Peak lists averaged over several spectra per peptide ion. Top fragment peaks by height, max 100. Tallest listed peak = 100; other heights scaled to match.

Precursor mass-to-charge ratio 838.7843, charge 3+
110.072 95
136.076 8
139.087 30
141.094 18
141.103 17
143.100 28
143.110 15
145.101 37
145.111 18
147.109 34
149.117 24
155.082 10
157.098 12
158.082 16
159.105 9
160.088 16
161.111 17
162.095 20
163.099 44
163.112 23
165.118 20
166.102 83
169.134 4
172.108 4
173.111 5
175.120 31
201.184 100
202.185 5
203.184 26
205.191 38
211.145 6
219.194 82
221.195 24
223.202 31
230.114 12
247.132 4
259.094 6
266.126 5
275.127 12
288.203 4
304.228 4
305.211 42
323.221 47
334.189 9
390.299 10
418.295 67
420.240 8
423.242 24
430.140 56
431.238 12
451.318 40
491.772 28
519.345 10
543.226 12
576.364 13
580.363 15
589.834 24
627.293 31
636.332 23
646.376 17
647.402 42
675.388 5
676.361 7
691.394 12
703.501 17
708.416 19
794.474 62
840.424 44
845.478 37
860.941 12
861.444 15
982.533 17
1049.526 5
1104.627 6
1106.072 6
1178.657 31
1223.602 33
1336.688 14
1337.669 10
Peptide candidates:
* (+304.21)-ITGAFPGC(+57.02)DIPVHHQEK(+304.21): almost certain
Modified residues: an iTRAQ 8-plex tag on the N-terminus, carbamidomethylation on C8 and an iTRAQ 8-plex tag on K17 | Chemical formula: C98[13C]14H176N30[15N]2O31S | Share of listed intensity explained: 41% | Bonds covered: 12 of 16 | Source protein: Glucose-1-phosphatase (agp, P19926) | Position in protein: 125-141 | Taxon: Escherichia coli | Order not fixed by the main ion series: P6-D9, P11-V12
Peak assignments:
451.318  y1
580.363  y2
708.416  y3
845.478  y4
423.242  y4^2+
982.533  y5
491.772  y5^2+
1178.657  y7
589.834  y7^2+
646.376  y8^2+
860.941  y12^2+
418.295  b1
519.345  b2
576.364  b3
647.402  b4
794.474  b5
1223.602  b9
1336.688  b10
691.394  y3-17
390.299  a1
230.114  TGA internal
334.189  PVH internal
430.140  PGC(+57.02)D internal
543.226  PGC(+57.02)DI internal
110.072  immonium H
305.211  intact tag
861.444  y12^2+ M+1
1337.669  b10 M+1

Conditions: In terms of species, the sample is from Escherichia coli. Spectra were acquired by HCD fragmentation.